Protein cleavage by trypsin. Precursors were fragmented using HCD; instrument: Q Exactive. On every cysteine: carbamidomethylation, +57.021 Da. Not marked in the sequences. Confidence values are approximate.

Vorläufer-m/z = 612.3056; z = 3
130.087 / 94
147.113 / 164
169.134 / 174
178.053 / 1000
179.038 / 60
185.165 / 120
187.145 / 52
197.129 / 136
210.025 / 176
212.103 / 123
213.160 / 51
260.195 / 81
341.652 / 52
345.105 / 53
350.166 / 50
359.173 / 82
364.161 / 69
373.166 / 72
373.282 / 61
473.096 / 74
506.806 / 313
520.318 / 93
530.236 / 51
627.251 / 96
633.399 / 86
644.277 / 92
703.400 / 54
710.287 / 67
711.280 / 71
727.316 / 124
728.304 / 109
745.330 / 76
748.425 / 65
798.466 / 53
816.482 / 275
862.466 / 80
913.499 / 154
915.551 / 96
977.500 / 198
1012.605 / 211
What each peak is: y1-NH3 = 130.087; y1 = 147.113; y3++ = 187.145; b2 = 212.103; y2 = 260.195; internal DND = 345.105; b3 = 359.173; y3 = 373.282; y4 = 520.318; b5 = 530.236; b6-NH3 = 627.251; y5 = 633.399; b6 = 644.277; b7-H2O = 727.316; b7-NH3 = 728.304; b7 = 745.330; y6 = 748.425; y7 = 862.466; y8-CH4SO = 913.499; y8 = 977.500
Peptide call: PNFNGNTLDNDIM[Oxidation]LIK
Match probability: 99%
Modified residues: oxidation on M13; Intensity explained: 38%; Bond coverage: 13 of 15; Protein's organism: Sus scrofa; Observed mass: 1833.895 Da